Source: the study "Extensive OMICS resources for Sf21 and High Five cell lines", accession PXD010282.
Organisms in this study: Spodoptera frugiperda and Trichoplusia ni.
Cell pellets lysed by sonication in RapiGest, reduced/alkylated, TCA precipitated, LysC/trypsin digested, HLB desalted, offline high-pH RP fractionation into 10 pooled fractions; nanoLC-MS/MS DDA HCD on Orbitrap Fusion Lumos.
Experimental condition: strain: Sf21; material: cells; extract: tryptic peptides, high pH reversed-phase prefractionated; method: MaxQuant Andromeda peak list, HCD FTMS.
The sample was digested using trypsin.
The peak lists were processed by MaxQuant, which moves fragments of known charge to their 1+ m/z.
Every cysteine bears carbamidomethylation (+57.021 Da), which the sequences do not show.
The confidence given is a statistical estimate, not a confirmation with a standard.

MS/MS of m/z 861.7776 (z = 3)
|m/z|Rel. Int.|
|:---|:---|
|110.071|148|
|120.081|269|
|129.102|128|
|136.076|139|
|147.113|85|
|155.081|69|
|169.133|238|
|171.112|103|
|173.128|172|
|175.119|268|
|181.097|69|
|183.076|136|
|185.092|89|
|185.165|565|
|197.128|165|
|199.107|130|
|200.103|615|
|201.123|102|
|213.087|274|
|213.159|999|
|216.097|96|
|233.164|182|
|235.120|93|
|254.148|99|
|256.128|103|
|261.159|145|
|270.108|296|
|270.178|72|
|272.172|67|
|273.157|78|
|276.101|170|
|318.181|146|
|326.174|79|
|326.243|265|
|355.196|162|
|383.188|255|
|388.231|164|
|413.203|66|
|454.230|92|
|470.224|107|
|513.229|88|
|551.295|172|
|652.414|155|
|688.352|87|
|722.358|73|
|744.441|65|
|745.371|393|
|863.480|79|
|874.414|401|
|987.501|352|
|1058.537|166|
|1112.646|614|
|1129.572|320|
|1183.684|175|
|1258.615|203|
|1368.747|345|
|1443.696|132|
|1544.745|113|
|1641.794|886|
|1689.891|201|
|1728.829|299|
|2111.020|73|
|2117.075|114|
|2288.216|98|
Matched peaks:
110.071	imm. H
120.081	imm. F
136.076	imm. Y
155.081	int(GP)
171.112	int(PT-CO)
173.128	int(LS-CO)
175.119	y1
181.097	int(PT-H2O)
185.092	int(SP)
185.165	a2
199.107	int(PT)
201.123	int(LS)
213.087	int(PD)
213.159	b2
233.164	int(LF-CO)
256.128	int(PTG)
261.159	int(LF)
270.108	int(GPD)
318.181	int(LFG)
326.243	b3
388.231	y4
413.203	int(PDLS)
513.229	int(PTGQE)
551.295	y5
688.352	y6
722.358	y14^2
745.371	y7
874.414	y8
987.501	y9
1058.537	y10
1129.572	y11
1258.615	y12
1443.696	y14
1544.745	y15
1641.794	y16
1728.829	y17
2111.020	y21
Matches:
- LVLFGPDLSPTGQEAAIEGHYGGVR	high, 99%
Elemental formula: C116H179N31O36
Calculated mass: 2582.3129 Da
Mass error: -0.7 ppm
Matched intensity: 65%
Backbone bonds with an ion: 17 of 24
Observed mass: 2582.311 Da
Residues the ladder does not order: L1-V2, G5-L8, G12-Q13, G22-V24